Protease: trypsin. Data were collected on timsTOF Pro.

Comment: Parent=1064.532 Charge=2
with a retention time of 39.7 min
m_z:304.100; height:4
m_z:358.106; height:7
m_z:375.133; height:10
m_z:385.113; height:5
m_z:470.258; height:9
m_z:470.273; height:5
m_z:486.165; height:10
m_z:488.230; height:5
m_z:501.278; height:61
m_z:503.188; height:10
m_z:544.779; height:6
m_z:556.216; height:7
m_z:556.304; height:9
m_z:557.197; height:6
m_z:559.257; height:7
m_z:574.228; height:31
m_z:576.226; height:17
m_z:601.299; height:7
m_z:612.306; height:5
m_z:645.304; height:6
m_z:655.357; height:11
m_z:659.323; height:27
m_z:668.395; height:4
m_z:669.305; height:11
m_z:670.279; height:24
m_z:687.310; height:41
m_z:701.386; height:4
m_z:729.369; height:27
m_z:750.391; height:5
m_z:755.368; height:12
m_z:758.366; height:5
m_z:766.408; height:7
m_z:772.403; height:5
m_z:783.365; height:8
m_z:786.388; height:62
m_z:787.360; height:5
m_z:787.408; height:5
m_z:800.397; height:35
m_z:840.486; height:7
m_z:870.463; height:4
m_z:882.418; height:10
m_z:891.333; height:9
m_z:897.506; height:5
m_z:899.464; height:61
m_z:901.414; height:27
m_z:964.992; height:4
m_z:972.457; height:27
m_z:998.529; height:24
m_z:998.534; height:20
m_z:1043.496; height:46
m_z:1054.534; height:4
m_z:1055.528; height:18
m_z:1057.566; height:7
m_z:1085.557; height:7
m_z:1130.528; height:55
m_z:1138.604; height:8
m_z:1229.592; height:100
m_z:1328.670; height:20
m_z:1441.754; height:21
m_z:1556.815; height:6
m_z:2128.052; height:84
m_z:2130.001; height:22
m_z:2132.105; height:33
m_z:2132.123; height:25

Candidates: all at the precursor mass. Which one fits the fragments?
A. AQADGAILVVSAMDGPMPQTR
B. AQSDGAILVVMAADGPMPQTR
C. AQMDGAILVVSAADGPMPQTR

The answer is AQMDGAILVVSAADGPMPQTR, option C.

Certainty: almost certain, 99%
Fragment matches: {"y_12": 1229.59, "prec": 2128.05, "y_7": 786.39, "b_9": 899.46, "y_4": 501.28, "y_11": 1130.53, "y_10": 1043.50, "b_7": 687.31, "b_8": 800.40, "b_6": 574.23, "y_8": 901.41, "y_9": 972.46, "y_6": 729.37, "b_7-17": 670.28, "y_14": 1441.75, "b_10": 998.53, "y_13": 1328.67, "prec-18^2": 1055.53, "b_7-18": 669.31, "internal-QMD": 375.13, "b_5": 503.19, "b_5-17": 486.17, "b_8-17": 783.37, "b_12-18": 1138.60, "a_11": 1057.57, "b_11": 1085.56, "b_6-18": 556.22, "b_6-17": 557.20, "a_8": 772.40, "y_19^2": 964.99}